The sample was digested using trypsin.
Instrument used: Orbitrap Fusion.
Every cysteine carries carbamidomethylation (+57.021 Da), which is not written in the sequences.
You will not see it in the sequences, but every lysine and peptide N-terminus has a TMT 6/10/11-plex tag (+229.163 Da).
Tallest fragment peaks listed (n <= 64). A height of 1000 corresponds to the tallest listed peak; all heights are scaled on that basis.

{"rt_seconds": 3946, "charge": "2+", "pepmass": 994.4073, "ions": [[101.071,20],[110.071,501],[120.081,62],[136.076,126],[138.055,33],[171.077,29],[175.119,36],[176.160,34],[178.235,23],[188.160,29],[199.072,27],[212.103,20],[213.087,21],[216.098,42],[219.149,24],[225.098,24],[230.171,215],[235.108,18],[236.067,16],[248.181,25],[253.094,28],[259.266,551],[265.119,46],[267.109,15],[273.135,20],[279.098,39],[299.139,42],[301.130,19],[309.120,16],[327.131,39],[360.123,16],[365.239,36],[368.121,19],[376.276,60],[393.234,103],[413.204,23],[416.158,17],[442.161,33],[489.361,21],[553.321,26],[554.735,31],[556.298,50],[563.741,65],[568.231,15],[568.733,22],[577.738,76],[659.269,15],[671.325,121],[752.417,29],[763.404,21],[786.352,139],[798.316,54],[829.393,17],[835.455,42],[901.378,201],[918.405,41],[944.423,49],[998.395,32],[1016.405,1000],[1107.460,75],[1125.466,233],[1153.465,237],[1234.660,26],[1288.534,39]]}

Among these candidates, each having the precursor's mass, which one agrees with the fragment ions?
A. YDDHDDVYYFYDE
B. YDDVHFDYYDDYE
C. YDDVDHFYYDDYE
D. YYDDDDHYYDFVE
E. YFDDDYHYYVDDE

Option D, YYDDDDHYYDFVE. The counts of b and y ions that match are 2 for A, 1 for B, 1 for C, 7 for D and 1 for E.

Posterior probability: 0.98
Identified fragments: b1 (393.234) | b2 (556.298) | b3 (671.325) | b4 (786.352) | b5 (901.378) | b6 (1016.405) | b7 (1153.465) | b6-H2O (998.395) | b7-H2O^2 (568.231) | a1 (365.239) | a7 (1125.466) | internal DH-CO (225.098) | internal DH (253.094) | internal HY-CO (273.135) | internal YD (279.098) | internal HY (301.130) | internal DDH (368.121) | internal DHY (416.158) | internal YYD (442.161) | H immonium (110.071) | F immonium (120.081) | Y immonium (136.076) | tag ion (230.171)